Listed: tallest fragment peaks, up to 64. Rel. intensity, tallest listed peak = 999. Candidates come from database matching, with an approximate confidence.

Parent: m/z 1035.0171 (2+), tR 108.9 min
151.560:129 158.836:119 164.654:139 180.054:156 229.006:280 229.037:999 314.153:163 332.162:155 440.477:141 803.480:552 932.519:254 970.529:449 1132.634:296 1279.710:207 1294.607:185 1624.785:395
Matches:
1. MSLIDDDFSLEPLISAFR - 90%
Calculated mass: 2068.0187 Da | Precursor error: +0.5 ppm | Share of listed intensity explained: 44% | Bonds covered: 6 of 17 | Source protein: G-protein coupled receptor-associated sorting protein 2 (GPRASP2, Q96D09) | Neutral mass: 2068.020 Da | Order not shown by the fragments: M1-L3, S9-L10, P12-R18
Matched peaks:
- y7, 803.48
- y8, 932.52
- y10, 1132.63
- y11, 1279.71
- y14, 1624.79
- b3, 332.16
- b3-H2O, 314.15

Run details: The specimen is from Homo sapiens. Sample details: material: frontal cortex; clinical group: Alzheimer's disease. The digesting enzyme was trypsin. Recorded with HCD fragmentation (instrument: Orbitrap Eclipse).